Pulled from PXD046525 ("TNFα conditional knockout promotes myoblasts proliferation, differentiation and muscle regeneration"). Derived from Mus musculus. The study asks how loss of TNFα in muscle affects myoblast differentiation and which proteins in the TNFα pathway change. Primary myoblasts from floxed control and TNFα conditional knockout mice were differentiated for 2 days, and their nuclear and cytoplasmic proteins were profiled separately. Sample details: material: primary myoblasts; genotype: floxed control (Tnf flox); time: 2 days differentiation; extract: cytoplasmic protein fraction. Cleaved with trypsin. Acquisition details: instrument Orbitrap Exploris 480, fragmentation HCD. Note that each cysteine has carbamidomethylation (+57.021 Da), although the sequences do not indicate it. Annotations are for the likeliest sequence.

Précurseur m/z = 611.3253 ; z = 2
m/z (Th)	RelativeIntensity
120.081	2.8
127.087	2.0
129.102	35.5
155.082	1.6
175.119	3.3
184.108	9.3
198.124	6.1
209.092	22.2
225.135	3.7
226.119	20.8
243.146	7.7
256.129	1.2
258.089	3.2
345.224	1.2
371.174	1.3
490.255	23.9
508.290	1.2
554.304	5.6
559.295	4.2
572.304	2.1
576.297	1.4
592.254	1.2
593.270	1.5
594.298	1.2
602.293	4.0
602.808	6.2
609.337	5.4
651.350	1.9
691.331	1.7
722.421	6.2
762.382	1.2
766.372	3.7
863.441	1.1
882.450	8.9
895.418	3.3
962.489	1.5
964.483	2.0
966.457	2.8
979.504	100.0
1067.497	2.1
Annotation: y(1) +R at 175.119, y(3) +GL at 345.224, y(4) +Y at 508.290, y(5) +T at 609.337, y(6) +I at 722.421, y(7) +C at 882.450, y(8) +P at 979.504, y(8)^2+ at 490.255, y(9)^2+ +K at 554.304, b(2) +NK at 243.146, b(2)-H2O at 225.135, b(2)-NH3 at 226.119, parent-NH3^2+ at 602.808, int(PC) at 258.089, int(PCI) at 371.174
Suggested sequence: NKPCITYGLR
Assignment confidence: very high
Mods: only the fixed ones; Precursor error: +2.0 ppm; Share of listed intensity explained: 63%; Bonds covered: 8 of 9; From protein: Cytosolic non-specific dipeptidase (Cndp2, Q9D1A2); Precursor neutral mass: 1220.636 Da
Probable second peptide in the scan: KTCTTVAFTQVNSEDK/3 at m/z 610.30, with y(5) at 592.254, y(6) at 691.331, b(7) at 762.382, y(9) at 1067.497